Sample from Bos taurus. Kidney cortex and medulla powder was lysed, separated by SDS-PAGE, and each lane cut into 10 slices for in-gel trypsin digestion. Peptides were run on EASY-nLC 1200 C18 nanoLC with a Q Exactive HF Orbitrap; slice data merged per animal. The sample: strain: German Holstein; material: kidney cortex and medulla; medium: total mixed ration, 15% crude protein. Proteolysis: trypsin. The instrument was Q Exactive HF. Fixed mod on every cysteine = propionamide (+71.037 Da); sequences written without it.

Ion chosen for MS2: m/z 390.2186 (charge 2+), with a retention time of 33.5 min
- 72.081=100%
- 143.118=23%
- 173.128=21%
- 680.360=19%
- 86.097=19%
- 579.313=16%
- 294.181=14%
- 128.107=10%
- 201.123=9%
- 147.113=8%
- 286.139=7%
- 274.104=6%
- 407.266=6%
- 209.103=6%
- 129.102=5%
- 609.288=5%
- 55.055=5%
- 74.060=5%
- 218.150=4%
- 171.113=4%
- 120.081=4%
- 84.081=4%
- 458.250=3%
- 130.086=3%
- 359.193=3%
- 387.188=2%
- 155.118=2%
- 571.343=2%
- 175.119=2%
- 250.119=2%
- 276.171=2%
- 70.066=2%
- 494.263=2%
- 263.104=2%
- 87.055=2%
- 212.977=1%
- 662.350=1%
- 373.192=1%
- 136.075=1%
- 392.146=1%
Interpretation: VTGDIFK - high
Monoisotopic mass: 778.4225 Da | Precursor mass error: +0.2 ppm | Bonds covered: 5 of 6 | Protein match: Solute carrier family 34 member 3 (SLC34A3, G3MXY5) | Taxon: Bos taurus | Neutral mass: 778.423 Da | Order not shown by the fragments: G3-D4
Peak annotations: 72.08 -> imm. V | 74.06 -> imm. T | 84.08 -> imm. K-NH3 | 86.10 -> imm. L/I | 120.08 -> imm. F | 129.10 -> y1-H2O | 130.09 -> y1-NH3 | 147.11 -> y1 | 173.13 -> a2 | 201.12 -> b2 | 274.10 -> TGD internal | 276.17 -> y2-H2O | 286.14 -> GDI internal | 294.18 -> y2 | 387.19 -> TGDI internal | 407.27 -> y3 | 579.31 -> y5 | 662.35 -> y6-H2O | 680.36 -> y6